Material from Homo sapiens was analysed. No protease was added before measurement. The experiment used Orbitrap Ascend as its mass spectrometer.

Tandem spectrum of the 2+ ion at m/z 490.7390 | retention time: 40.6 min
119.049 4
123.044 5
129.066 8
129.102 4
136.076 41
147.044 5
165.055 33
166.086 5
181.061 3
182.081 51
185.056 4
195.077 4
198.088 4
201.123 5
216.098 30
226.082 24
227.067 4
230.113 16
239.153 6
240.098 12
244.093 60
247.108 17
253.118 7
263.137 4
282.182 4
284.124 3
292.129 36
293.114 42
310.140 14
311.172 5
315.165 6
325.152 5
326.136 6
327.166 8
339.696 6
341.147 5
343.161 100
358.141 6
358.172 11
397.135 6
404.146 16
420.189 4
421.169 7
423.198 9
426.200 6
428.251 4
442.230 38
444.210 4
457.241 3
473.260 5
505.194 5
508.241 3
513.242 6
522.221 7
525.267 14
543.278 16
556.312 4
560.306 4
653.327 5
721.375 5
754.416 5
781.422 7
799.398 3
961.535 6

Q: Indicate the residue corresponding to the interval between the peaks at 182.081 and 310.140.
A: The interval measures 128.059 and matches glutamine (Q), residue mass 128.059.

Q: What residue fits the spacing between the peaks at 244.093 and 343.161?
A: The interval measures 99.068 and matches valine (V), residue mass 99.068.

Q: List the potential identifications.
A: NEVVTQQY
Est. probability: 0.99

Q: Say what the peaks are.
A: Y immonium = 136.076 | y(1) = 182.081 | internal VT = 201.123 | a(2) = 216.098 | b(2)-H2O = 226.082 | b(2)-NH3 = 227.067 | internal TQ = 230.113 | b(2) = 244.093 | y(2)-H2O = 292.129 | y(2)-NH3 = 293.114 | y(2) = 310.140 | a(3) = 315.165 | b(3)-H2O = 325.152 | b(3)-NH3 = 326.136 | b(3) = 343.161 | internal TQQ = 358.172 | y(3)-H2O = 420.189 | y(3)-NH3 = 421.169 | internal VVTQ = 428.251 | b(4) = 442.230 | internal VTQQ = 457.241 | y(4)-NH3 = 522.221 | b(5)-H2O = 525.267 | b(5) = 543.278 | b(6)-H2O = 653.327 | b(7) = 799.398

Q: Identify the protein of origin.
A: Nardilysin (NRDC, O43847), residues 1041 to 1048.